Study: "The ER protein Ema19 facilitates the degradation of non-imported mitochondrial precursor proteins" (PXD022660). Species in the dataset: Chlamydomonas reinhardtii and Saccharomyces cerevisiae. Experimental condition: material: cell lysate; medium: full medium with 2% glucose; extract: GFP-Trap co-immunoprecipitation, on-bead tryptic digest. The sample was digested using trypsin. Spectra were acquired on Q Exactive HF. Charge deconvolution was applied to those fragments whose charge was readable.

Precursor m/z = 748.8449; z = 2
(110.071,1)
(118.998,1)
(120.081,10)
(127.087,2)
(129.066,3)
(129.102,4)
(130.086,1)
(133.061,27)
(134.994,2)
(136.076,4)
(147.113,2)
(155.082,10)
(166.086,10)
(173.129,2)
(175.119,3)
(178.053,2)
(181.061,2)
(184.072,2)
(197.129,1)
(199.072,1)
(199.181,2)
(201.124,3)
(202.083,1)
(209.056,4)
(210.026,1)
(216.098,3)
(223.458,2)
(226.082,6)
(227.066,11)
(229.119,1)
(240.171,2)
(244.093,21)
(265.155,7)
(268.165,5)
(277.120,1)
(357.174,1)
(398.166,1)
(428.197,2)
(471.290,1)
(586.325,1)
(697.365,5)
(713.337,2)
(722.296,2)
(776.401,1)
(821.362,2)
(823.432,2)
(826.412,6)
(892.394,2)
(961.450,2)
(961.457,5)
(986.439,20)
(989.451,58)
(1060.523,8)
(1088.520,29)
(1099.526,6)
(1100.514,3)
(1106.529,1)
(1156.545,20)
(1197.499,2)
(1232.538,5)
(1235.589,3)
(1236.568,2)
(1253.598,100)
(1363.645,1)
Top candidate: DQPGLC(cam)ERFEVF - confident, 99%
PTMs: carbamidomethylation on C6; Elemental formula: C66H97N17O21S; Mass error: -0.9 ppm; Bonds covered: 8 of 11; Protein match: Lysine--tRNA ligase, cytoplasmic (KRS1, P15180); Position in protein: 481-492; Organism: Saccharomyces cerevisiae; Neutral mass: 1495.675 Da; Residues whose order the peaks leave open: D1-Q2, R8-E10
Ions assigned:
y1 166.09
y2 265.16
y5 697.37
y6 826.41
y7 986.44
y8 1099.53
y9 1156.55
y10 1253.60
b2 244.09
b4 398.17
b10 1232.54
y10-H2O 1235.59
y10-NH3 1236.57
y11-H2O 1363.65
b2-H2O 226.08
b2-NH3 227.07
a2 216.10
internal PG-CO 127.09
internal PG 155.08
internal EV-CO 201.12
internal EV 229.12
internal PGL 268.17
internal FE 277.12
internal PGLC(cam) 428.20
internal PGLC(cam)ER 713.34
immonium F 120.08